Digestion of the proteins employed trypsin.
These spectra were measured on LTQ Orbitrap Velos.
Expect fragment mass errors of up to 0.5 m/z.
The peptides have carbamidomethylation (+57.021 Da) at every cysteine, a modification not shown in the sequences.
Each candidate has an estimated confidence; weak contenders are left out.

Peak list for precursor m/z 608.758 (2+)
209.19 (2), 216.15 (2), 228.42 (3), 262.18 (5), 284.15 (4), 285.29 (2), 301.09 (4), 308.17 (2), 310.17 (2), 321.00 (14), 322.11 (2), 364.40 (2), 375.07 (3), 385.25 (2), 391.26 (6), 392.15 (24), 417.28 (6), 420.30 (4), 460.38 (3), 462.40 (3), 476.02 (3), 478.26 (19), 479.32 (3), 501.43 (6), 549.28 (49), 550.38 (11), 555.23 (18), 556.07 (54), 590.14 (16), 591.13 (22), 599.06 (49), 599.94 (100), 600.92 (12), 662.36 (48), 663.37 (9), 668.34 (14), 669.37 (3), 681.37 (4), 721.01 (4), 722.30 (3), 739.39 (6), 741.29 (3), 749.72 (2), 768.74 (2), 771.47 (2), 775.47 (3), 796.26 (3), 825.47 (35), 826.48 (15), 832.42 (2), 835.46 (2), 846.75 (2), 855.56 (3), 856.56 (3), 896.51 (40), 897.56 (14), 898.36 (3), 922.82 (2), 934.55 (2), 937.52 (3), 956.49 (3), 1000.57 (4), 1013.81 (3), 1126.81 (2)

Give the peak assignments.
y2 at 262.18, y3 at 391.26, y4 at 478.26, y5 at 549.28, y6 at 662.36, y7 at 825.47, y8 at 896.51, b2 at 321.00, b3 at 392.15, b4 at 555.23, b5 at 668.34, b6 at 739.39, b8-H2O at 937.52, precursor-H2O^2+ at 599.94, y4 M+1 at 479.32, y5 M+1 at 550.38, y6 M+1 at 663.37, b5 M+1 at 669.37, y8 M+1 at 897.56

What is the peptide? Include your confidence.
CCAYIASESR
Reliability: confident

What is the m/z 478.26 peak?
Peak at m/z 478.26, assigned y4: the last 4 residues (SESR), charge 1+.

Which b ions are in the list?
b2, b3, b4, b5 and b6.

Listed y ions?
y2, y3, y4, y5, y6, y7 and y8.